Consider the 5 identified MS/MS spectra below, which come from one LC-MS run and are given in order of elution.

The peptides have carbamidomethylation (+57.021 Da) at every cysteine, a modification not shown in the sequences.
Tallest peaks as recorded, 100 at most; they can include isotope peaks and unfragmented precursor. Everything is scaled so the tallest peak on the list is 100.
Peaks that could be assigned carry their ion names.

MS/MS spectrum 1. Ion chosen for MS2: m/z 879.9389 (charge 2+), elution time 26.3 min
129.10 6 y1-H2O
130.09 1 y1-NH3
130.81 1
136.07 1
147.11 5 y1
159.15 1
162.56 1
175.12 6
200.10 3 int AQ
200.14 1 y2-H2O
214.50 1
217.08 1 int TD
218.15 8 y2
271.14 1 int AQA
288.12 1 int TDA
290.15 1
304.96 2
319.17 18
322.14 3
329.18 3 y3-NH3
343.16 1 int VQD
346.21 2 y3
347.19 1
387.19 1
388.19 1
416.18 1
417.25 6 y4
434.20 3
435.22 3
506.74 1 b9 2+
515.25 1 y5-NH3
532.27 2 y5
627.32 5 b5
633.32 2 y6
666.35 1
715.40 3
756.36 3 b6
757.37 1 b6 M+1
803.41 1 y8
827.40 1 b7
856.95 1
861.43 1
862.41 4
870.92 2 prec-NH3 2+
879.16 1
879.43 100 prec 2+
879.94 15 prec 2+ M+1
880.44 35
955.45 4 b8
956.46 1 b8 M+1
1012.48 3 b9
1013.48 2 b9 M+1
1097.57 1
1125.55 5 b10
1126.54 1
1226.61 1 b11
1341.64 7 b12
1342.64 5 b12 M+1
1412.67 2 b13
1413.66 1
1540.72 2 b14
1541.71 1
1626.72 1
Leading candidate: RQVQDEAQGLTDAQAK at M+1
Probability correct: 99%
Lower-ranked matches: none close
Stretches of unproven order: R1-D5

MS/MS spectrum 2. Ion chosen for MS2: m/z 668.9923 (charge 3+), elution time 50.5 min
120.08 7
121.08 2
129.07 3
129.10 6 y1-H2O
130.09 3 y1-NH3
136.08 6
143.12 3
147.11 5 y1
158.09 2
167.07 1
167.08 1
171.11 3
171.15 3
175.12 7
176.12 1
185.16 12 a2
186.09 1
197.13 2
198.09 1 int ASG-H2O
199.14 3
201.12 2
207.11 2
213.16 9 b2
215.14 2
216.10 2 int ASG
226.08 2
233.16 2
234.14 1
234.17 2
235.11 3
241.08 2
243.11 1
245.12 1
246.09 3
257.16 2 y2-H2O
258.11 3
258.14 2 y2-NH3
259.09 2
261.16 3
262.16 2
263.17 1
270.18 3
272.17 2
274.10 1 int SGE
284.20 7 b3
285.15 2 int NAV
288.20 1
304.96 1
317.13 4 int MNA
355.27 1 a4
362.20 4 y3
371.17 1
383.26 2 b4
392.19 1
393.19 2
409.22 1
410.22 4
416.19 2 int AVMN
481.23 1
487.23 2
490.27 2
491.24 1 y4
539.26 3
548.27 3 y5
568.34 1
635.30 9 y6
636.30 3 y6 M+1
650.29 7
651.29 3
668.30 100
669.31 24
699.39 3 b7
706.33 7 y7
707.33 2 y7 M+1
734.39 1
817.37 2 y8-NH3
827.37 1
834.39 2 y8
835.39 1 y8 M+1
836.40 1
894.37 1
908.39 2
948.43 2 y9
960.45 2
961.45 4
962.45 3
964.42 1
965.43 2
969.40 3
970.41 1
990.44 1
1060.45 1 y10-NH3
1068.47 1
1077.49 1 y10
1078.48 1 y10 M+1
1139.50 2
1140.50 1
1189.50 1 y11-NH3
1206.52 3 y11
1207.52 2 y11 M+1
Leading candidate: VIAVMNAVEENQASGESQK at M+1
Probability correct: 99%
Lower-ranked matches: none close
Stretches of unproven order: V1-I2, M5-A7, S17-Q18

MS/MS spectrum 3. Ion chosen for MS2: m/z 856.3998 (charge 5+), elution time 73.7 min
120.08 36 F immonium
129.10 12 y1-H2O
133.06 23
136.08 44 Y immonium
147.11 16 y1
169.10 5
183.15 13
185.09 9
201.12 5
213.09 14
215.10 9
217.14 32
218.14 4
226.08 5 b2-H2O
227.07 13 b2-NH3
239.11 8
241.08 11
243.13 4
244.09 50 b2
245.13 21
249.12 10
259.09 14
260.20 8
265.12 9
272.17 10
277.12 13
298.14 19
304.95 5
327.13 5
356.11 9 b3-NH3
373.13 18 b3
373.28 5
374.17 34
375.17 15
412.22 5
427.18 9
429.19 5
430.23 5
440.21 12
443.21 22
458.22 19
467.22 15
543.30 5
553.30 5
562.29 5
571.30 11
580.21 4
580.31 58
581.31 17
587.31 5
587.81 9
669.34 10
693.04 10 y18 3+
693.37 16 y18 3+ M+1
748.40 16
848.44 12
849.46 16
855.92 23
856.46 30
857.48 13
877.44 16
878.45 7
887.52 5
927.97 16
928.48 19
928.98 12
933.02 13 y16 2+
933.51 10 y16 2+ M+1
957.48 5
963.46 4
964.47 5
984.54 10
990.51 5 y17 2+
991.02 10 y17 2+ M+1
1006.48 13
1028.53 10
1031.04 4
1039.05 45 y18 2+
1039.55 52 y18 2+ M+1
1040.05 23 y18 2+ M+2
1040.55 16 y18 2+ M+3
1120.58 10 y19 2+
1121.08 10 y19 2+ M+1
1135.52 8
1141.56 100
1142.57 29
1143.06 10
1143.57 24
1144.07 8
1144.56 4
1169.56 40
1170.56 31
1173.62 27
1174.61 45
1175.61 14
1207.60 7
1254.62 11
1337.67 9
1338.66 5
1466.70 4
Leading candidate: DQEPIGEMKEEEEDTFEYPDTTIDLSHLQSQRPLQK at M+2
Probability correct: 90%
Lower-ranked matches: none close
Stretches of unproven order: D1-Q2, P4-E17, T21-Q35

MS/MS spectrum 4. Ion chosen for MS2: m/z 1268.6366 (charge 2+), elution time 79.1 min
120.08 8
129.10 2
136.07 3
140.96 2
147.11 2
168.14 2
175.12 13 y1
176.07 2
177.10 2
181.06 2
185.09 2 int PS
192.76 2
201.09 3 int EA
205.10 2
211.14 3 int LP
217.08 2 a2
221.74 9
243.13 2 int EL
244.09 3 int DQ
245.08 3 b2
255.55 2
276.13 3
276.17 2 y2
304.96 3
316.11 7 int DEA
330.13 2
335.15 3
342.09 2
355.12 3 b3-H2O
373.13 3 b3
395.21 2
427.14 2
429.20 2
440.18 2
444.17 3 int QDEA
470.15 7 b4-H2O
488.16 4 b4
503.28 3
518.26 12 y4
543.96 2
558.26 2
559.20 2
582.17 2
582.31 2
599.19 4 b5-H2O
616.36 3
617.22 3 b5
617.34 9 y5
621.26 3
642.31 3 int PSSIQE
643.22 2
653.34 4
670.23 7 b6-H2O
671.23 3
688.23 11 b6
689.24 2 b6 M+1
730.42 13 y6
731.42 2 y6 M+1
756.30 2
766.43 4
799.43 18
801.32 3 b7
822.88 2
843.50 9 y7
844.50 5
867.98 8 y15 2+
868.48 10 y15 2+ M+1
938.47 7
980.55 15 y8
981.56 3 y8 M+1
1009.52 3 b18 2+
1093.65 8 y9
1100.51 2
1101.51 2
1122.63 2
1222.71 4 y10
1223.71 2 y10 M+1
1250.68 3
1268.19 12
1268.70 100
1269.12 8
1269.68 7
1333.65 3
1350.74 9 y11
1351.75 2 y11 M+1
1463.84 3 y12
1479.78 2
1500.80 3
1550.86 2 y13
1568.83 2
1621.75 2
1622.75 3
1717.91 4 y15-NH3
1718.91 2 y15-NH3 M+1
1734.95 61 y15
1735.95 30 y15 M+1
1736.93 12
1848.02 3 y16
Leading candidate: EDQDEALPSSIQELHLLVQNTR at M+1
Probability correct: 99%
Lower-ranked matches: none close
Stretches of unproven order: E1-D2, P8-S9, Q19-N20

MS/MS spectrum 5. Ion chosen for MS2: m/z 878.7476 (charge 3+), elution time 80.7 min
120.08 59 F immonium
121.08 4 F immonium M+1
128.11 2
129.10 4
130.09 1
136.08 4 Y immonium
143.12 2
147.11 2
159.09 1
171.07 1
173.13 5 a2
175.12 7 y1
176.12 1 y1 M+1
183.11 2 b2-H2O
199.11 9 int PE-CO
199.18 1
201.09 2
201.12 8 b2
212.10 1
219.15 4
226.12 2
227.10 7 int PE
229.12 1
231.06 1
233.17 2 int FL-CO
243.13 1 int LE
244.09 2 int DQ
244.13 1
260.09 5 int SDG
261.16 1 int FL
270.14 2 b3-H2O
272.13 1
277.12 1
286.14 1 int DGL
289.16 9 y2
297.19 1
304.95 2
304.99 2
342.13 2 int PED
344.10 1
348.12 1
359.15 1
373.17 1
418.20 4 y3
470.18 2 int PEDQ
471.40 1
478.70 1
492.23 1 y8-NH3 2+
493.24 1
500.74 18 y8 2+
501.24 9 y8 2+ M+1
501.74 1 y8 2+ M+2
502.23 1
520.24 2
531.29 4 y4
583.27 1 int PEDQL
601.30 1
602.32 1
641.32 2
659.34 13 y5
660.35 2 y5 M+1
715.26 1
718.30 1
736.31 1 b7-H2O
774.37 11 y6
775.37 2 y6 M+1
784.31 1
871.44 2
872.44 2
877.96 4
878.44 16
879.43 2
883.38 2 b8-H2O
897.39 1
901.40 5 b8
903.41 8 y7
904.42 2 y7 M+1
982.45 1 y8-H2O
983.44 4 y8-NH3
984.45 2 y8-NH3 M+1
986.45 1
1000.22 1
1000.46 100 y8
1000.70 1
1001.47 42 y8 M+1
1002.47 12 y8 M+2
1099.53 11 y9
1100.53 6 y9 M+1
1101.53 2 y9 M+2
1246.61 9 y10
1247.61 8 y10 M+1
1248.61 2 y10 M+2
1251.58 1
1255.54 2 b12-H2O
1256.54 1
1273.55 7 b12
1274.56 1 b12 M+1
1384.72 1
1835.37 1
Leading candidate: VTSTDSYFLSDGLFVPEDQLENR at M+2
Probability correct: 99%
Lower-ranked matches: none close
Stretches of unproven order: V1-T2, S3-F8, L9-G12

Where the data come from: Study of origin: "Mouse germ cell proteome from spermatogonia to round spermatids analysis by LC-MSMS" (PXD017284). The sample derives from Mus musculus. The sample: material: male germ cells; fraction: fraction 1. The proteins had been digested by trypsin. Measured on Q Exactive HF (HCD).